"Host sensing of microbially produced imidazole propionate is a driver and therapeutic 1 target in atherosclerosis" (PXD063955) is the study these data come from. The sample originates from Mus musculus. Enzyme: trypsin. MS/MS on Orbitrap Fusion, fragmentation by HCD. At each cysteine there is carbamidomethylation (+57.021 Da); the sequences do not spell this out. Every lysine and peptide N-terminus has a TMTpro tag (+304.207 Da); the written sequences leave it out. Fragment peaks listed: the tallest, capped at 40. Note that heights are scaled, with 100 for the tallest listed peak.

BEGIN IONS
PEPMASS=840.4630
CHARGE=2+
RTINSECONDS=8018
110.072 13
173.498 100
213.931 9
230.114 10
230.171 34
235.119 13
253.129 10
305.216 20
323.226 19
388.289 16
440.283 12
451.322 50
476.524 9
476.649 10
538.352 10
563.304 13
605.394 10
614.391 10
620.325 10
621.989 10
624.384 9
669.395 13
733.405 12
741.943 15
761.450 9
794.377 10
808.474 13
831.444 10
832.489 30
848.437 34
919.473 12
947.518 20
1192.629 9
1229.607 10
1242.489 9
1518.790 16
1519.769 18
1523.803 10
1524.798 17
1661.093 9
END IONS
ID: EEGLN(+0.98)AFYK
Match probability: 0.99
Calculated monoisotopic mass: 1678.9063 Da
Share of listed intensity explained: 34%
Bonds covered: 7 of 8
Neutral mass: 1678.911 Da
Order not shown by the fragments: E1-E2
Fragment annotation:
* 451.322 = y1
* 848.437 = b5
* 832.489 = y4
* 947.518 = y5
* 305.216 = tag ion
* 563.304 = b2
* 733.405 = b4
* 919.473 = b6
* 614.391 = y2
* 620.325 = b3
* 1229.607 = b8
* 761.450 = y3